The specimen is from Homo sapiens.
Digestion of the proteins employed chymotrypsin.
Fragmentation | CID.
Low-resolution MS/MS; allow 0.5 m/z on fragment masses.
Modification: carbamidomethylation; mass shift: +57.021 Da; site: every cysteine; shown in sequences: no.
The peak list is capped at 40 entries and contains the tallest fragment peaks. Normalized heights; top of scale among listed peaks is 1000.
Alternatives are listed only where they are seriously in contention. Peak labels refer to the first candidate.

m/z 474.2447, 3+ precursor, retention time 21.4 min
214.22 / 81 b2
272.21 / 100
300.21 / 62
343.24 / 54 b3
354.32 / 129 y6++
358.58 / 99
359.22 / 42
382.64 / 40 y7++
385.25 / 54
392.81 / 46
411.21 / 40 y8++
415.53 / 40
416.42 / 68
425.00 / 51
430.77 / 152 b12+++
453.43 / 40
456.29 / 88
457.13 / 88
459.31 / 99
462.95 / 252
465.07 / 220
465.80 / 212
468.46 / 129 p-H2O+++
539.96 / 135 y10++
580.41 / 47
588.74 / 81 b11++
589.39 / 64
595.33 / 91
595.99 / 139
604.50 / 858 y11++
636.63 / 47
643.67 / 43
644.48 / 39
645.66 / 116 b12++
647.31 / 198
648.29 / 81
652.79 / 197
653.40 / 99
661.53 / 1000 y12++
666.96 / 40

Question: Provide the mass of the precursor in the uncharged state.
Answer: 1419.712 Da [(m/z − 1.00728) × 3].

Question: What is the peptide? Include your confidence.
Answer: VNEKEGGPNNHLL
Reliability: 0.99